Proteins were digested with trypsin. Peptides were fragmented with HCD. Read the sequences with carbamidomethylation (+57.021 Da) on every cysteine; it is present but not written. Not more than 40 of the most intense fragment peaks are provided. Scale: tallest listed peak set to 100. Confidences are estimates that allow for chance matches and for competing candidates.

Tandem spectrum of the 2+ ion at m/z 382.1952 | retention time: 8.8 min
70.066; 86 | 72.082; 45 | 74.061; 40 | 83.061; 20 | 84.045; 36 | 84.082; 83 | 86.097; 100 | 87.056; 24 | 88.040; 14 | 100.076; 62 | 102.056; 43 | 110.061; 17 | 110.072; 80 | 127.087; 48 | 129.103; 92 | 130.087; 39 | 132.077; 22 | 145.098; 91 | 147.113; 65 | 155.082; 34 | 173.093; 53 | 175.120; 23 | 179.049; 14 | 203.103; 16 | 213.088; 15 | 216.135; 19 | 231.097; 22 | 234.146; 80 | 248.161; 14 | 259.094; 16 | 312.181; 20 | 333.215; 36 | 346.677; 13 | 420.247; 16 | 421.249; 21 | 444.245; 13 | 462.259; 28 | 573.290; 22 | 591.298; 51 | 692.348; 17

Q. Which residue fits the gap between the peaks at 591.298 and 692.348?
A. Delta = 101.050; match: threonine (T) (residue mass 101.048).

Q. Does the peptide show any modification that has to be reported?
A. Negative.

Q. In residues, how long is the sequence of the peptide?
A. 7 residues in total.

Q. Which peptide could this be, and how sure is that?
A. ATEEVSK
Reliability: firm
Competing matches: n/a

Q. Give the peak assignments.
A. y1-H2O at 129.10 | a2 at 145.10 | imm. K-NH3 at 84.08 | y2 at 234.15 | y1 at 147.11 | b2 at 173.09 | y5 at 591.30 | imm. V at 72.08 | imm. E at 102.06 | imm. T at 74.06 | y1-NH3 at 130.09 | imm. E-H2O at 84.05 | y3 at 333.22 | b2-H2O at 155.08 | y4 at 462.26 | y5-H2O at 573.29 | y2-H2O at 216.14 | y6 at 692.35 | y4-H2O at 444.25 | y6++ at 346.68

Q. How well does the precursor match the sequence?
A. Error in ppm: -0.1 (calculated m/z 382.1953).

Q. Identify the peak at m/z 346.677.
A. m/z 346.677 is y6++: the last 6 residues (TEEVSK), charge 2+.